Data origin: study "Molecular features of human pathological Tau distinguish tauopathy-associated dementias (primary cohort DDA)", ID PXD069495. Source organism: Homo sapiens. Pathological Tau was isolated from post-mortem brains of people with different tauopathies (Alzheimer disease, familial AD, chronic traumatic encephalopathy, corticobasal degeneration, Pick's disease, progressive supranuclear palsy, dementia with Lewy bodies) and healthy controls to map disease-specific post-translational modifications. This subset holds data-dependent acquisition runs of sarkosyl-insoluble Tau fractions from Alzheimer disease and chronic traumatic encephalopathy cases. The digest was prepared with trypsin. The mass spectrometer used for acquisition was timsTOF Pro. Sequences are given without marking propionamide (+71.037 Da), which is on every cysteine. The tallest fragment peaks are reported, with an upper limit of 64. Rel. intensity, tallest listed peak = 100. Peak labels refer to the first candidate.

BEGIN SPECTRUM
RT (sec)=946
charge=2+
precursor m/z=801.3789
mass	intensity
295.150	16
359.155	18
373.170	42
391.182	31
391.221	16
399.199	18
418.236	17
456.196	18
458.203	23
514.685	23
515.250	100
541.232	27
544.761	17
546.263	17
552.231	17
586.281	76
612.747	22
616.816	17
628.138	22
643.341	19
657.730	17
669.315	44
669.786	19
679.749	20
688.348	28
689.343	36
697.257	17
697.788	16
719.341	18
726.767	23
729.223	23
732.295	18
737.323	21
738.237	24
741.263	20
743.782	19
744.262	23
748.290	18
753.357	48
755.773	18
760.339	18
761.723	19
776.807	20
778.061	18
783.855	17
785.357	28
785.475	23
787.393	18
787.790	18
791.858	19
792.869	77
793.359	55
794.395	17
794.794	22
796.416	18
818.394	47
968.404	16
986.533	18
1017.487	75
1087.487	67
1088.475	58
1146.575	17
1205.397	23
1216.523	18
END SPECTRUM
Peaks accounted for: 391.182 y3; 689.343 y6; 818.394 y7; 1087.487 y10; 1216.523 y11; 737.323 y14++; 515.250 b5; 669.315 b7; 373.170 y3-H2O; 458.203 y8-H2O++; 541.232 b11-NH3++; 792.869 precursor-NH3++
Top candidate: KAEGEPGDEGQLEDK
Reliability: almost certain
Molecular formula: C65H104N18O29; Theoretical neutral mass: 1600.7217 Da; Protein's organism: Homo sapiens; Observed mass: 1600.743 Da